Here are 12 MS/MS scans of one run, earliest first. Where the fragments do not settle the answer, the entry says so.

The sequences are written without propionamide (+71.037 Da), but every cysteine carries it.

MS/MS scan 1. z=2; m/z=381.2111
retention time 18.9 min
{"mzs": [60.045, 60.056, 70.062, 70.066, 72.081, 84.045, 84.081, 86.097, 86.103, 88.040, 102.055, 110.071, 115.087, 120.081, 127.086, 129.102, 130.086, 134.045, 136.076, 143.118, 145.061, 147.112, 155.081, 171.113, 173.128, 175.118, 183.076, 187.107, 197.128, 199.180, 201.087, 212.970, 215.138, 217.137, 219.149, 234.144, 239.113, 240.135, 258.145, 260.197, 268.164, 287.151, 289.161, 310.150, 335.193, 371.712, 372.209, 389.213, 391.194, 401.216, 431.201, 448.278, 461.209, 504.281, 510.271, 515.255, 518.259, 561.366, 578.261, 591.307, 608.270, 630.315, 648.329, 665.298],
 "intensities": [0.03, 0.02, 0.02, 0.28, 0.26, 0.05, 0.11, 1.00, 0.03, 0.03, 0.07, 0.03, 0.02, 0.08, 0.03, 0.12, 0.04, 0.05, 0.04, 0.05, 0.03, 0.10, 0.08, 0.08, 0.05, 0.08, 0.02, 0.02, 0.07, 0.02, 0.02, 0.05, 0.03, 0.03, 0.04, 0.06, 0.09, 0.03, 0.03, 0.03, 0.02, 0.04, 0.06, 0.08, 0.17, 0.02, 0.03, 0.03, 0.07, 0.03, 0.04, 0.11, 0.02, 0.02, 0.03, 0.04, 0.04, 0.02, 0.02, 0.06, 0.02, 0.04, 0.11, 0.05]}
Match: LGSLSER - 65%; or anything else - 35%
Peak labels: y1 (175.118), y3 (391.194), y4 (504.281), y5 (591.307), y6 (648.329), b2 (171.113), b3 (258.145), y5-H2O++ (287.151), y6-H2O (630.315), b3-H2O (240.135), a2 (143.118), precursor-H2O++ (372.209), imm. S (60.045), imm. E-H2O (84.045), imm. L/I (86.097), imm. E (102.055)

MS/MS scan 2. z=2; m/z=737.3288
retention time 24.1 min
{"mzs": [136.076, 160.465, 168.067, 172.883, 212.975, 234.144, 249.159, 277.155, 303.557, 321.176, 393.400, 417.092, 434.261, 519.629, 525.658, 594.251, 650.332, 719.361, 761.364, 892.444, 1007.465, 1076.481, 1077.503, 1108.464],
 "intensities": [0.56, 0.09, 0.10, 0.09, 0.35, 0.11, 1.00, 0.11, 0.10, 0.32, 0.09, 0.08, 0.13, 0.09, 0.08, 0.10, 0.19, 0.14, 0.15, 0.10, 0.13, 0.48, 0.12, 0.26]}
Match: unassigned

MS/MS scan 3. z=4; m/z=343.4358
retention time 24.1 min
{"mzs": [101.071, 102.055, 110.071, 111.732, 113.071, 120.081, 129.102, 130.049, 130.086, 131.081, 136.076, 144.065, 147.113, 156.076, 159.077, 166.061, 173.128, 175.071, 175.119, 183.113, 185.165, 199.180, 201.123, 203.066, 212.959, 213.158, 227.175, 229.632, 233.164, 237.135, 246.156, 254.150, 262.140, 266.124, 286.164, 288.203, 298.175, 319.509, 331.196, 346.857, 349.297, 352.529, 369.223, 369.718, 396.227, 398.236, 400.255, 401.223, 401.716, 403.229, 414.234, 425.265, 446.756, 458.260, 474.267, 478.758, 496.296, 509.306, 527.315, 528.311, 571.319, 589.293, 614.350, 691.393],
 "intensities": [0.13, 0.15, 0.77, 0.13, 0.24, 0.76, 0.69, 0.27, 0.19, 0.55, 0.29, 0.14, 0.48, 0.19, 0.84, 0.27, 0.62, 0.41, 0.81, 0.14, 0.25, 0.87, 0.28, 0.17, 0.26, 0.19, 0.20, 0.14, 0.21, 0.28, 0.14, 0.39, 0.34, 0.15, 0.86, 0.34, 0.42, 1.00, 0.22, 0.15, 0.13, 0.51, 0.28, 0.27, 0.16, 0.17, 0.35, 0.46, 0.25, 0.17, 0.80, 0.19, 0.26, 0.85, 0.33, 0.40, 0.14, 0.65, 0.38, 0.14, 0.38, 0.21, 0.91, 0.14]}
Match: none found

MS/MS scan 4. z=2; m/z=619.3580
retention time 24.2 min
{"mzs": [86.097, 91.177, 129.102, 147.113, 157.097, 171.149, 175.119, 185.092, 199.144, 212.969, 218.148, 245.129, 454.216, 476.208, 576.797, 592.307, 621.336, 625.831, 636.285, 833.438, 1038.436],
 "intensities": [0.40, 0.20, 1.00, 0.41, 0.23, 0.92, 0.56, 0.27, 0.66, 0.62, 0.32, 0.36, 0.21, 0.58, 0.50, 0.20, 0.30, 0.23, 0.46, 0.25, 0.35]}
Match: no confident match

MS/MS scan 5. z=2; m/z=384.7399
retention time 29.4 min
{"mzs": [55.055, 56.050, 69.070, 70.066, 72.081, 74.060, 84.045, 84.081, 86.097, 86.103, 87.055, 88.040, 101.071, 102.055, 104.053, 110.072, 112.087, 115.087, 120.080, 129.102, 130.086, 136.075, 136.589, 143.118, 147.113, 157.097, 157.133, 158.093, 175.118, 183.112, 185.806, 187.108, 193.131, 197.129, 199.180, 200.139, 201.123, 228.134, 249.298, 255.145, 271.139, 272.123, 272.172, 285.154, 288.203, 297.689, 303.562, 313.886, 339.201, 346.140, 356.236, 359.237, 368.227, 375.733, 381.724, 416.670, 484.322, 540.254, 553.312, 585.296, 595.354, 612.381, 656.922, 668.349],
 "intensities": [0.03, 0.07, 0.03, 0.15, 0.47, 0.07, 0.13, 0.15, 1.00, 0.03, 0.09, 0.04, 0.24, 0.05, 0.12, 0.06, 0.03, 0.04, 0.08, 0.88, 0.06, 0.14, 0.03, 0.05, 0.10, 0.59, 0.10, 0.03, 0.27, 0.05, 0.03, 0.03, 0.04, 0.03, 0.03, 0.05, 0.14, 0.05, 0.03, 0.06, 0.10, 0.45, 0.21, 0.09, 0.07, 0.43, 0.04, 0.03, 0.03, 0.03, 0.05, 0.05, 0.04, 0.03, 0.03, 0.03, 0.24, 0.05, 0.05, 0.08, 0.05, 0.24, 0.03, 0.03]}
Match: GVQVLPR - 60%; or anything else - 40%
Peak labels: y1 (175.118), y2 (272.172), y4 (484.322), y5 (612.381), b2 (157.097), b3 (285.154), y1-NH3 (158.093), y2-NH3 (255.145), y3-NH3 (368.227), y5-NH3 (595.354), a2 (129.102), precursor-H2O++ (375.733), internal VQ-CO (200.139), internal VQ (228.134), imm. P (70.066), imm. V (72.081), imm. Q-NH3 (84.045), imm. L/I (86.097), imm. Q (101.071), imm. R-NH3 (112.087)

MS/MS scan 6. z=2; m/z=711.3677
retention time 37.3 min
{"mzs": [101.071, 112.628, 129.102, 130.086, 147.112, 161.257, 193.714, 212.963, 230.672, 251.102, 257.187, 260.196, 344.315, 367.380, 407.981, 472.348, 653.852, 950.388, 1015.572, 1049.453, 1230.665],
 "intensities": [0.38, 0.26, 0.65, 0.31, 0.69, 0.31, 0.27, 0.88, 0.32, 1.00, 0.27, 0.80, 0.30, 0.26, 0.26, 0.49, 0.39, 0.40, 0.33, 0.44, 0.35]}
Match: DYQDNKADVILK - 98%
Explained intensity: 63%
Peak labels: y1 (147.112), y2 (260.196), y4 (472.348), y9 (1015.572), y11++ (653.852), b8 (950.388), b9 (1049.453), y1-H2O (129.102), y1-NH3 (130.086), a2 (251.102), imm. Q (101.071)

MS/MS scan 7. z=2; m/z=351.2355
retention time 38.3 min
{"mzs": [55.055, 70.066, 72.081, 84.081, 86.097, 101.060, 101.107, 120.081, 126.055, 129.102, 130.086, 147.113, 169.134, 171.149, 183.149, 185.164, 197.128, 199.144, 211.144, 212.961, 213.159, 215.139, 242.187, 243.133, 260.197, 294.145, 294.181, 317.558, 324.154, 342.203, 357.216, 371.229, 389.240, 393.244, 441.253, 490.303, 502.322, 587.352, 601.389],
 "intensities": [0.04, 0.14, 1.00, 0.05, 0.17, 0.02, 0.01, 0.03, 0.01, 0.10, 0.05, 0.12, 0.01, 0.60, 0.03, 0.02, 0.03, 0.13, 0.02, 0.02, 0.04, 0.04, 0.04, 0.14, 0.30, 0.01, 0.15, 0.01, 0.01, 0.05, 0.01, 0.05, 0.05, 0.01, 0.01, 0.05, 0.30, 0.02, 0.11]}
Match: unassigned

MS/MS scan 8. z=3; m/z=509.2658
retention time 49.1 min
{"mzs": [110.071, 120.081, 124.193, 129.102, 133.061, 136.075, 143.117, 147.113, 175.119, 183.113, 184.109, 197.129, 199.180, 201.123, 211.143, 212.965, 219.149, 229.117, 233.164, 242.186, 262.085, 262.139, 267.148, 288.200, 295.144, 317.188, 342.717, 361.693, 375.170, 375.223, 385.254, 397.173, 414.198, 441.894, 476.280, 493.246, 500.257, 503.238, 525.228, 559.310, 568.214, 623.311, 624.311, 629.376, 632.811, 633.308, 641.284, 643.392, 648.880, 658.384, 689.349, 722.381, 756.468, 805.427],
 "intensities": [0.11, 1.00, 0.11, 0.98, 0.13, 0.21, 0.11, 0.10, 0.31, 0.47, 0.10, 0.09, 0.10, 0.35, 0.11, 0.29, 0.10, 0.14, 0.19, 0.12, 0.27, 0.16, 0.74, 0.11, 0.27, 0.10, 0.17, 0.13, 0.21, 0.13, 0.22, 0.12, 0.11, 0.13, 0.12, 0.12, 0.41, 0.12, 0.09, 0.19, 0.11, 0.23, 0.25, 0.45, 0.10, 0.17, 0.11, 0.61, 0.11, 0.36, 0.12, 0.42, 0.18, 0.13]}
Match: unassigned

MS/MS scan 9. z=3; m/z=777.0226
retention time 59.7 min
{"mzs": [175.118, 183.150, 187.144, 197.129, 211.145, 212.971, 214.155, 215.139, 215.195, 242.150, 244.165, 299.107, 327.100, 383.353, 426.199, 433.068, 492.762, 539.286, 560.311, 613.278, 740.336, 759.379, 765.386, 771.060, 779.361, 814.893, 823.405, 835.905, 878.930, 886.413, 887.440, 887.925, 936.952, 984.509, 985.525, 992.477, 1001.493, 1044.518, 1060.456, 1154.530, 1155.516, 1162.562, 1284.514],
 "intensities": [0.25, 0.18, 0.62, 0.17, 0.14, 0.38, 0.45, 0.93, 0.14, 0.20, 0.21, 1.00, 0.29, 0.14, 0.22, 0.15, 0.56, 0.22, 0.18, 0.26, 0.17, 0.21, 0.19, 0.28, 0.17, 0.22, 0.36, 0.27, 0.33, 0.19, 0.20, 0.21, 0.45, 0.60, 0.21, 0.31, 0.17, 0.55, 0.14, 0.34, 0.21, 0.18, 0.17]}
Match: unknown

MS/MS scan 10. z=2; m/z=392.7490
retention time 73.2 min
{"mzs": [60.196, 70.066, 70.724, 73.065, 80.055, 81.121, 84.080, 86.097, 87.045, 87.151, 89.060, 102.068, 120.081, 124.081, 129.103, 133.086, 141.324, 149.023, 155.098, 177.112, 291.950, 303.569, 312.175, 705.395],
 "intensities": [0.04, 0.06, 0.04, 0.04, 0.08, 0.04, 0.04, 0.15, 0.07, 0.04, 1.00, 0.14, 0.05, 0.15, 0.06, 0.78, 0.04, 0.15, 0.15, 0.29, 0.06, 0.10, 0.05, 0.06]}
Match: KLLPEGK - 45%; or anything else - 55%
Peak labels: y1-H2O (129.103), imm. P (70.066), imm. K-NH3 (84.080), imm. L/I (86.097)

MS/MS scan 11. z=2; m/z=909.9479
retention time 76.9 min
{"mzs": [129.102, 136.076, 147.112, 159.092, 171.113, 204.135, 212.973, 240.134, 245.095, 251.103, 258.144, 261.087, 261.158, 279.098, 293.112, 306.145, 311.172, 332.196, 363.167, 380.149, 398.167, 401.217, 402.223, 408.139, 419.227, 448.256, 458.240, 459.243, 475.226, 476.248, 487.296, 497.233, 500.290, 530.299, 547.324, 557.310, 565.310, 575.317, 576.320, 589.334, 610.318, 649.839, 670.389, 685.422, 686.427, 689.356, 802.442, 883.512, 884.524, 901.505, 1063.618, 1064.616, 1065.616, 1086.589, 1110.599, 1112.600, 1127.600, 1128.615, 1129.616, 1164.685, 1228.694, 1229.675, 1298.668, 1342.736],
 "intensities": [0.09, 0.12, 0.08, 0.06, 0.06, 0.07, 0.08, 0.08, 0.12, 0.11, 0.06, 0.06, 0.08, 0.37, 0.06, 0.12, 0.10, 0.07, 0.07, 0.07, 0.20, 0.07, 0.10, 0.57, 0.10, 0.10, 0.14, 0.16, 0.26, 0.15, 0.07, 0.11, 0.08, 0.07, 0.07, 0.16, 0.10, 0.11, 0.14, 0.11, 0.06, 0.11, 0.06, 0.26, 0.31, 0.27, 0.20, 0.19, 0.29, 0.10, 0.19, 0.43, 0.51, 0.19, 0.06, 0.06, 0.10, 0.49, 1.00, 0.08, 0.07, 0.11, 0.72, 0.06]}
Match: unidentified

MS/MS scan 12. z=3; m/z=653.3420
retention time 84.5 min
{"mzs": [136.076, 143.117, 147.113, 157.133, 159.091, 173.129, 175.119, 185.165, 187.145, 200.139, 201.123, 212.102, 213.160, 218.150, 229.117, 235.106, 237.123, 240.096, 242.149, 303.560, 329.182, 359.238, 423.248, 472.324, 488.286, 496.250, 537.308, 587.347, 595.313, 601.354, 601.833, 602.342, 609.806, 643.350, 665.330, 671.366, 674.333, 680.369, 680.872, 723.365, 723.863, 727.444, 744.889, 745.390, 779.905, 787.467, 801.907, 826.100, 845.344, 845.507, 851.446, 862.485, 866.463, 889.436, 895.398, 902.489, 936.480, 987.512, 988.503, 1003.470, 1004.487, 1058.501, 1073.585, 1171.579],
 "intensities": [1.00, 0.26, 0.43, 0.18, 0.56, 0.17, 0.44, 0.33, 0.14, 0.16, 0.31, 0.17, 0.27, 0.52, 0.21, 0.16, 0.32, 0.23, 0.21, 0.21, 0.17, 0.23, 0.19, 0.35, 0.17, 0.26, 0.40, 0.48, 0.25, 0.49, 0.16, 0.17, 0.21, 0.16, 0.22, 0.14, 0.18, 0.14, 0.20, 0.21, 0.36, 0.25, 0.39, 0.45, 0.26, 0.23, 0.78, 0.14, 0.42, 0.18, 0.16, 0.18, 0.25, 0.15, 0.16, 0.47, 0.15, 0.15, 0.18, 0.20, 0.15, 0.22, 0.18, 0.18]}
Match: no reliable match

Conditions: The sample under study is from Bos taurus. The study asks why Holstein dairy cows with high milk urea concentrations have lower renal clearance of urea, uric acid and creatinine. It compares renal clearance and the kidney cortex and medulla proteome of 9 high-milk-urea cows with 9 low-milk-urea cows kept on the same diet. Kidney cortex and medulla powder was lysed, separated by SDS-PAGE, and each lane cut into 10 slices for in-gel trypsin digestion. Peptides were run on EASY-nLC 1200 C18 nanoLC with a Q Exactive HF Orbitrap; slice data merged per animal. The sample: strain: German Holstein; material: kidney cortex and medulla; medium: total mixed ration, 15% crude protein. Protease for the digest: trypsin. The data come from Q Exactive HF.